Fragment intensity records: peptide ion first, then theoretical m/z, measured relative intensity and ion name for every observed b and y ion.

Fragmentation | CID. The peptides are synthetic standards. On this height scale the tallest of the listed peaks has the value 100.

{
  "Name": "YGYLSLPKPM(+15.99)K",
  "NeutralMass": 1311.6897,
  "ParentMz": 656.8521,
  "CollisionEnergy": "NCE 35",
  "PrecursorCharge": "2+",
  "peak_list": [[221.092, 3, "b2"], [294.148, 1, "y2"], [365.220, 1, "y6^2"], [384.155, 35, "b3"], [391.201, 23, "y3"], [408.736, 2, "y7^2"], [461.755, 1, "b8^2"], [465.278, 5, "y8^2"], [497.239, 7, "b4"], [510.282, 1, "b9^2"], [519.296, 3, "y4"], [546.810, 15, "y9^2"], [575.320, 10, "y10^2"], [584.271, 8, "b5"], [616.349, 100, "y5"], [697.356, 12, "b6"], [729.433, 26, "y6"], [794.408, 1, "b7"], [816.465, 71, "y7"], [922.503, 4, "b8"], [929.549, 20, "y8"], [1019.556, 1, "b9"], [1092.612, 1, "y9"], [1149.634, 1, "y10"], [1166.591, 4, "b10"]]
}

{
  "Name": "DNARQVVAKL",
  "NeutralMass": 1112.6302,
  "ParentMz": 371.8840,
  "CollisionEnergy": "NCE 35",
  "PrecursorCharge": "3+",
  "peak_list": [[132.102, 3, "y1"], [166.121, 1, "y3^2"], [215.655, 10, "y4^2"], [229.111, 4, "b4^2"], [230.077, 21, "b2"], [260.197, 4, "y2"], [265.189, 7, "y5^2"], [293.141, 14, "b5^2"], [301.114, 16, "b3"], [329.218, 19, "y6^2"], [331.234, 43, "y3"], [342.675, 30, "b6^2"], [392.209, 14, "b7^2"], [407.269, 26, "y7^2"], [427.728, 2, "b8^2"], [430.302, 100, "y4"], [442.787, 84, "y8^2"], [457.215, 5, "b4"], [499.809, 6, "y9^2"], [529.371, 22, "y5"], [585.274, 9, "b5"], [657.429, 1, "y6"], [684.342, 6, "b6"], [783.411, 1, "b7"], [813.531, 1, "y7"], [854.448, 1, "b8"]]
}

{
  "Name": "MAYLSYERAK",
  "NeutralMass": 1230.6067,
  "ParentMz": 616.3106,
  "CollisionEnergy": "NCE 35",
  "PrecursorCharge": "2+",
  "peak_list": [[203.085, 6, "b2"], [218.150, 1, "y2"], [333.682, 1, "y5^2"], [366.148, 40, "b3"], [374.251, 11, "y3"], [377.198, 3, "y6^2"], [433.740, 7, "y7^2"], [479.232, 4, "b4"], [503.294, 12, "y4"], [507.739, 1, "b8^2"], [515.272, 55, "y8^2"], [543.258, 1, "b9^2"], [550.790, 20, "y9^2"], [566.264, 3, "b5"], [666.357, 30, "y5"], [729.328, 1, "b6"], [753.389, 100, "y6"], [858.370, 2, "b7"], [866.473, 39, "y7"], [1014.471, 4, "b8"], [1029.536, 17, "y8"], [1085.508, 7, "b9"], [1100.573, 5, "y9"]]
}

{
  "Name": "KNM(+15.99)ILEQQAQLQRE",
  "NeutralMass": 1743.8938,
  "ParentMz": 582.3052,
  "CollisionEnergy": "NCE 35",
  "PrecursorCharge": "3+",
  "peak_list": [[243.145, 2, "b2"], [252.136, 1, "b4^2"], [273.156, 2, "y4^2"], [304.162, 48, "y2"], [308.678, 3, "b5^2"], [337.185, 8, "y5^2"], [372.704, 21, "y6^2"], [373.199, 21, "b6^2"], [390.181, 3, "b3"], [432.220, 69, "y3"], [436.733, 8, "y7^2"], [437.229, 23, "b7^2"], [500.762, 16, "y8^2"], [501.258, 67, "b8^2"], [503.265, 24, "b4"], [536.776, 58, "b9^2"], [545.304, 79, "y4"], [565.283, 23, "y9^2"], [600.806, 38, "b10^2"], [616.349, 40, "b5"], [621.826, 18, "y10^2"], [657.348, 100, "b11^2"], [673.363, 89, "y5"], [678.367, 4, "y11^2"], [721.377, 97, "b12^2"], [744.400, 70, "y6"], [745.391, 54, "b6"], [751.885, 2, "y12^2"], [799.428, 89, "b13^2"], [808.907, 22, "y13^2"], [872.458, 14, "y7"], [873.450, 24, "b7"], [1000.517, 2, "y8"], [1001.508, 12, "b8"], [1072.546, 12, "b9"], [1129.560, 1, "y9"], [1200.604, 1, "b10"], [1242.644, 1, "y10"], [1313.688, 1, "b11"], [1355.728, 1, "y11"], [1441.747, 1, "b12"]]
}

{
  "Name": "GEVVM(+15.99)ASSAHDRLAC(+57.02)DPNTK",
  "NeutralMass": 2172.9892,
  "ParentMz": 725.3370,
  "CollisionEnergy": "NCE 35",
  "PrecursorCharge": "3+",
  "peak_list": [[230.132, 1, "y4^2"], [248.160, 1, "y2"], [286.140, 9, "b3"], [362.203, 1, "y3"], [385.208, 2, "b4"], [403.179, 1, "y7^2"], [459.256, 54, "y4"], [493.224, 1, "b10^2"], [532.244, 3, "b5"], [537.772, 4, "y9^2"], [550.737, 1, "b11^2"], [574.283, 2, "y5"], [595.285, 6, "y10^2"], [603.281, 5, "b6"], [628.788, 5, "b12^2"], [663.815, 46, "y11^2"], [685.330, 4, "b13^2"], [690.313, 7, "b7"], [699.333, 9, "y12^2"], [734.314, 4, "y6"], [742.849, 10, "y13^2"], [777.345, 3, "b8"], [786.365, 27, "y14^2"], [800.864, 1, "b15^2"], [805.351, 3, "y7"], [821.884, 39, "y15^2"], [848.382, 1, "b9"], [858.377, 100, "b16^2"], [895.401, 64, "y16^2"], [906.904, 1, "b17^2"], [918.435, 1, "y8"], [944.936, 32, "y17^2"], [963.925, 2, "b18^2"], [985.441, 4, "b10"], [994.470, 8, "y18^2"], [1014.449, 3, "b19^2"], [1074.536, 1, "y9"], [1100.468, 3, "b11"], [1189.563, 1, "y10"], [1256.569, 1, "b12"], [1326.622, 1, "y11"], [1715.748, 1, "b16"]]
}

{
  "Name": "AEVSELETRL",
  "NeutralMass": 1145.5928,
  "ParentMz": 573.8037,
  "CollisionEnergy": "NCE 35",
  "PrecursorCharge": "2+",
  "peak_list": [[201.087, 6, "b2"], [288.203, 4, "y2"], [300.155, 4, "b3"], [316.192, 1, "y5^2"], [387.187, 2, "b4"], [389.251, 6, "y3"], [424.230, 2, "y7^2"], [473.764, 7, "y8^2"], [508.256, 100, "b9^2"], [516.230, 6, "b5"], [518.293, 9, "y4"], [538.285, 1, "y9^2"], [629.314, 5, "b6"], [631.377, 11, "y5"], [758.357, 3, "b7"], [760.420, 4, "y6"], [847.452, 12, "y7"], [859.404, 2, "b8"], [946.520, 8, "y8"], [1015.505, 6, "b9"]]
}

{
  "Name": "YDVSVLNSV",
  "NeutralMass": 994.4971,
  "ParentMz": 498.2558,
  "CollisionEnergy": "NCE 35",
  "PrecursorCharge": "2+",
  "peak_list": [[205.118, 100, "y2"], [279.098, 1, "b2"], [319.161, 1, "y3"], [378.166, 1, "b3"], [432.245, 1, "y4"], [465.198, 1, "b4"], [531.314, 1, "y5"], [564.266, 1, "b5"], [618.346, 1, "y6"], [677.350, 1, "b6"], [717.414, 1, "y7"], [791.393, 23, "b7"], [832.441, 1, "y8"], [878.425, 7, "b8"]]
}

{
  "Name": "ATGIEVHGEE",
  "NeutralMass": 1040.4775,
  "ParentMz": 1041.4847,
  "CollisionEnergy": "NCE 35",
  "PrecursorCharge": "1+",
  "peak_list": [[334.124, 1, "y3"], [343.198, 1, "b4"], [471.183, 55, "y4"], [472.240, 4, "b5"], [570.252, 26, "y5"], [571.309, 7, "b6"], [699.294, 12, "y6"], [708.367, 71, "b7"], [765.389, 28, "b8"], [812.378, 5, "y7"], [869.400, 19, "y8"], [894.432, 100, "b9"], [970.448, 4, "y9"]]
}

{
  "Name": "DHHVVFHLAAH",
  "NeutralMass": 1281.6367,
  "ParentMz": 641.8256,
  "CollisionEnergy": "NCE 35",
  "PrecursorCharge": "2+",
  "peak_list": [[253.093, 13, "b2"], [298.151, 3, "y3"], [390.152, 12, "b3"], [411.235, 6, "y4"], [489.220, 5, "b4"], [515.783, 14, "y9^2"], [528.772, 2, "b9^2"], [548.294, 11, "y5"], [584.312, 100, "y10^2"], [588.289, 14, "b5"], [695.362, 11, "y6"], [794.431, 24, "y7"], [872.416, 4, "b7"], [893.499, 20, "y8"], [985.500, 3, "b8"], [1030.558, 31, "y9"], [1056.537, 8, "b9"], [1127.574, 37, "b10"]]
}

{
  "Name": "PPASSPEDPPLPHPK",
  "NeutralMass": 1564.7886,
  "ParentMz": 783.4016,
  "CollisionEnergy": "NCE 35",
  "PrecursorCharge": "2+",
  "peak_list": [[244.166, 34, "y2"], [266.150, 21, "b3"], [353.182, 24, "b4"], [381.224, 21, "y3"], [393.237, 2, "y7^2"], [440.214, 77, "b5"], [478.277, 100, "y4"], [515.272, 6, "y9^2"], [537.267, 9, "b6"], [563.798, 3, "y10^2"], [591.361, 10, "y5"], [607.314, 12, "y11^2"], [661.822, 67, "b13^2"], [666.309, 57, "b7"], [686.349, 9, "y13^2"], [688.414, 40, "y6"], [710.349, 12, "b14^2"], [734.875, 36, "y14^2"], [785.467, 8, "y7"], [878.389, 3, "b9"], [900.494, 9, "y8"], [975.442, 1, "b10"], [1029.536, 4, "y9"], [1088.526, 72, "b11"], [1126.589, 47, "y10"], [1185.579, 4, "b12"], [1213.621, 8, "y11"], [1300.653, 8, "y12"], [1322.638, 32, "b13"], [1371.690, 6, "y13"], [1419.690, 1, "b14"], [1468.743, 2, "y14"]]
}

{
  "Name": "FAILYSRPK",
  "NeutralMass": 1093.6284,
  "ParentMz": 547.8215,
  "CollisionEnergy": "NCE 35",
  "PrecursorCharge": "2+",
  "peak_list": [[219.113, 25, "b2"], [244.153, 9, "y4^2"], [244.166, 9, "y2"], [325.685, 1, "y5^2"], [332.197, 34, "b3"], [382.227, 6, "y6^2"], [400.267, 9, "y3"], [426.242, 1, "b7^2"], [438.769, 43, "y7^2"], [445.281, 9, "b4"], [474.287, 20, "y8^2"], [474.769, 20, "b8^2"], [487.299, 39, "y4"], [608.344, 5, "b5"], [650.362, 100, "y5"], [695.376, 1, "b6"], [763.446, 75, "y6"], [851.477, 20, "b7"], [876.530, 20, "y7"], [947.567, 4, "y8"], [948.530, 4, "b8"]]
}

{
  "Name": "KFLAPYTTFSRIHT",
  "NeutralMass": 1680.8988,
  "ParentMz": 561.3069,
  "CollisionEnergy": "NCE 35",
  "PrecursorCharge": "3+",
  "peak_list": [[185.608, 1, "y3^2"], [195.131, 1, "b3^2"], [257.124, 5, "y2"], [263.658, 1, "y4^2"], [276.171, 5, "b2"], [279.176, 1, "b5^2"], [307.174, 1, "y5^2"], [360.708, 1, "b6^2"], [370.208, 2, "y3"], [380.709, 5, "y6^2"], [389.255, 3, "b3"], [411.231, 1, "b7^2"], [431.233, 8, "y7^2"], [460.292, 9, "b4"], [481.756, 6, "y8^2"], [526.310, 7, "y4"], [535.289, 5, "b9^2"], [557.345, 1, "b5"], [578.805, 1, "b10^2"], [611.814, 60, "y10^2"], [613.342, 19, "y5"], [647.333, 22, "y11^2"], [656.856, 5, "b11^2"], [703.875, 72, "y12^2"], [713.398, 43, "b12^2"], [720.408, 8, "b6"], [760.410, 15, "y6"], [777.409, 100, "y13^2"], [781.928, 24, "b13^2"], [821.456, 5, "b7"], [861.458, 10, "y7"], [922.503, 5, "b8"], [962.505, 3, "y8"], [1069.572, 1, "b9"], [1125.569, 1, "y9"], [1156.604, 1, "b10"], [1222.621, 3, "y10"], [1293.659, 1, "y11"], [1312.705, 1, "b11"], [1425.789, 1, "b12"]]
}

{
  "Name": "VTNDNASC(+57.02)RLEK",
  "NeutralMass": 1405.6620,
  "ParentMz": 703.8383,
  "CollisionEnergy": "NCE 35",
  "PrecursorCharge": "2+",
  "peak_list": [[201.123, 2, "b2"], [276.155, 18, "y2"], [315.166, 2, "b3"], [389.239, 6, "y3"], [430.193, 16, "b4"], [432.224, 3, "y7^2"], [489.245, 42, "y8^2"], [509.722, 3, "b9^2"], [544.236, 4, "b5"], [545.341, 14, "y4"], [546.759, 11, "y9^2"], [566.264, 6, "b10^2"], [603.780, 82, "y10^2"], [615.273, 4, "b6"], [630.786, 20, "b11^2"], [654.304, 100, "y11^2"], [792.403, 30, "y6"], [862.336, 3, "b8"], [863.440, 24, "y7"], [977.483, 57, "y8"], [1018.437, 7, "b9"], [1092.510, 12, "y9"], [1131.521, 77, "b10"], [1206.553, 16, "y10"], [1260.564, 77, "b11"]]
}